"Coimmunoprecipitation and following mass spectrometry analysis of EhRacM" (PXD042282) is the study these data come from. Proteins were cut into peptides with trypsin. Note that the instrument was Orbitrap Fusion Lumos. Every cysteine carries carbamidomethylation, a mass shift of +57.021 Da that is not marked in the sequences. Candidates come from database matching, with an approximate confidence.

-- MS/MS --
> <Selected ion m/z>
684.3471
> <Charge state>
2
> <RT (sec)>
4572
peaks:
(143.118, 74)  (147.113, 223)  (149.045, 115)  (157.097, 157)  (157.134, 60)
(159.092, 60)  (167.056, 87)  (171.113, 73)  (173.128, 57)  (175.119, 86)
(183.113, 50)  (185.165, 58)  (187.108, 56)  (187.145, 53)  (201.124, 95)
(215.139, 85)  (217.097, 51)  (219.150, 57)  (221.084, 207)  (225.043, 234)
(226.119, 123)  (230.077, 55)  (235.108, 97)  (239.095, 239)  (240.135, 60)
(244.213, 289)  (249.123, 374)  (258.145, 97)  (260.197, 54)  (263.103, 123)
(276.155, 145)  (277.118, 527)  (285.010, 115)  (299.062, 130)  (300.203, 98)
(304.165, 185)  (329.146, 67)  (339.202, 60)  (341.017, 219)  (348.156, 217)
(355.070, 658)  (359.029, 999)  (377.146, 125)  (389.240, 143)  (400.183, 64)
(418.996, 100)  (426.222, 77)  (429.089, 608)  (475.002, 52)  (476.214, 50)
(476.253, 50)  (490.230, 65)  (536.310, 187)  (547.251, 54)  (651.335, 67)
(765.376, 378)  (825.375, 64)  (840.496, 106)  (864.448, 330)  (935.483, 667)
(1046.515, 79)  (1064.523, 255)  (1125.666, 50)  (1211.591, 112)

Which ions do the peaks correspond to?
147.113 y1 | 276.155 y2 | 389.240 y3 | 536.310 y4 | 651.335 y5 | 765.376 y6 | 864.448 y7 | 935.483 y8 | 1064.523 y9 | 1211.591 y10 | 157.097 b2 | 304.165 b3 | 258.145 y2-H2O | 1046.515 y9-H2O | 329.146 internal VND | 348.156 internal FEA | 377.146 internal NDF | 400.183 internal AVND | 476.214 internal VNDF | 490.230 internal NDFI

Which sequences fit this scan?
GVFEAVNDFIEK, near certain

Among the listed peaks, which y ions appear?
y1, y2, y3, y4, y5, y6, y7, y8, y9 and y10.

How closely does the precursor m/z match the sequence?
The deviation from the calculated m/z of 684.3457 is +2.0 ppm.